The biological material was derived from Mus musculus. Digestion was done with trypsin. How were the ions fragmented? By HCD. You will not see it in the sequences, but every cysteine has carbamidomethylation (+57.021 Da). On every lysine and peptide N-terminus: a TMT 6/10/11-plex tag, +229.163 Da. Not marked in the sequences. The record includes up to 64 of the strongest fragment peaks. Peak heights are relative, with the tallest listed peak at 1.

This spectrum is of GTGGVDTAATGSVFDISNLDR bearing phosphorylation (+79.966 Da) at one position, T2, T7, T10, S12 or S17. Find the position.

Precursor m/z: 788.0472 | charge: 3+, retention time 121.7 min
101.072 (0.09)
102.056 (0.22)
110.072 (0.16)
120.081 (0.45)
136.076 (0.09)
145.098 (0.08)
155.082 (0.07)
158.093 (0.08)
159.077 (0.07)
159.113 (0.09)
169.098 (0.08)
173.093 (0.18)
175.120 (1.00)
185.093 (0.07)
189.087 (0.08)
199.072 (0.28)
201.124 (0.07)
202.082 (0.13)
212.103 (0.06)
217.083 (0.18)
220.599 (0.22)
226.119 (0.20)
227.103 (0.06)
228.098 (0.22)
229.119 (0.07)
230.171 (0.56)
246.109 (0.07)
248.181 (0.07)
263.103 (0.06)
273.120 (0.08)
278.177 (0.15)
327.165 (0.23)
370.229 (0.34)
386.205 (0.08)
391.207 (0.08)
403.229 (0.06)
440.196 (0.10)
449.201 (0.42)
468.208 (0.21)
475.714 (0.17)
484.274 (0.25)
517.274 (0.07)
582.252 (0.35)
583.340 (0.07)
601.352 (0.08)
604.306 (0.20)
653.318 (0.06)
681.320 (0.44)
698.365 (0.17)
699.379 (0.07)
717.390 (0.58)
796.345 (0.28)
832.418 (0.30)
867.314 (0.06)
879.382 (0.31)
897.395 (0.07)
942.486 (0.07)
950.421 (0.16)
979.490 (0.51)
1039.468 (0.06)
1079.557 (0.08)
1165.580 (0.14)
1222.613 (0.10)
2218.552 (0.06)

Modification site T2, peptide GT[+79.9663]GGVDTAATGSVFDISNLDR. When tested against b4 at 582.252, b5 at 681.320 and b6 at 796.345, the placement at T2 holds and the placement at T7 does not. On the basis of b4 at 582.252, b5 at 681.320 and b6 at 796.345, the site that fits is T2, not T10. A modification at T2 accounts for b4 at 582.252, b5 at 681.320 and b6 at 796.345, whereas one at S12 does not.

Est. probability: 0.99
Explained peaks:
ion	m/z
Imm-F	120.081
internal TA-CO	145.098
internal TA-H2O	155.082
y1-NH3	158.093
internal TG	159.077
internal TA	173.093
y1	175.120
internal DT-CO	189.087
internal DT-H2O	199.072
internal IS	201.124
internal SN	202.082
internal DT	217.083
internal TGS-H2O	228.098
internal DI	229.119
whole tag	230.171
internal TGS	246.109
internal FD	263.103
y2-NH3	273.120
b2-H3PO4	370.229
y3-NH3	386.205
y3	403.229
internal SVFD	449.201
b2	468.208
b4-H3PO4	484.274
y4	517.274
b4	582.252
b5-H3PO4	583.340
y5	604.306
b5	681.320
b6-H3PO4	698.365
y6-H2O	699.379
y6	717.390
b6	796.345
y7	832.418
b7-H2O	879.382
b7	897.395
b8-H2O	950.421
y8	979.490
b9	1039.468
y10	1165.580
y11	1222.613